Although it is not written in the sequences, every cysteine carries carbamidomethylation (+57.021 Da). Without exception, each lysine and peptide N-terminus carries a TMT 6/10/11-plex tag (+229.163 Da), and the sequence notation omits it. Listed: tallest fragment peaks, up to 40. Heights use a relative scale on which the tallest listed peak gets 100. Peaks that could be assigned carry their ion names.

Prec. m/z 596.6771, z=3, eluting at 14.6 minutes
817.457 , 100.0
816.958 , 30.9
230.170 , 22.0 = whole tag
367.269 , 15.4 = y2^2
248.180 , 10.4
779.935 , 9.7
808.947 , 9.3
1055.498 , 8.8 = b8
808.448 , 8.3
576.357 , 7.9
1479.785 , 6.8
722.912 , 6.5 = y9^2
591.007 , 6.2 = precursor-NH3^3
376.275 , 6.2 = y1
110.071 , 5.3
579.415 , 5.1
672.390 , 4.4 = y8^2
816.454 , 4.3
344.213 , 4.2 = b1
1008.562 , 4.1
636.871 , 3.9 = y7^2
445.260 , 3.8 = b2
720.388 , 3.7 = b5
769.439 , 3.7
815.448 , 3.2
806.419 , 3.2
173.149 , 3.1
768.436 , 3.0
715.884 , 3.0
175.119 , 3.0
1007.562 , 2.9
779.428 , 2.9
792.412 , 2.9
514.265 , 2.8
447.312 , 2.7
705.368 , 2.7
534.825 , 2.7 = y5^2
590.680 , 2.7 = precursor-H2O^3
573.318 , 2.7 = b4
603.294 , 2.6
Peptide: NTAGFYGDKK (firm, 99%)
Formula: C73[13C]12H133N16[15N]3O22
Calculated monoisotopic mass: 1787.0186 Da
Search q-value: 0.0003
Organism: Chaetomium thermophilum

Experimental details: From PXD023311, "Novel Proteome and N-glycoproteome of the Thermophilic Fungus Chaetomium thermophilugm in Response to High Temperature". Sample species: Thermochaetoides thermophila. Sample conditions: strain: CGMCC 3.17990; material: mycelium; medium: CCM medium; time: 3 days growth; temperature: 30, 50 and 55 °C mixed in one TMT set; fraction: 13. Proteins were proteolysed with trypsin. Tandem mass spectra were obtained on Q Exactive Plus by means of HCD fragmentation.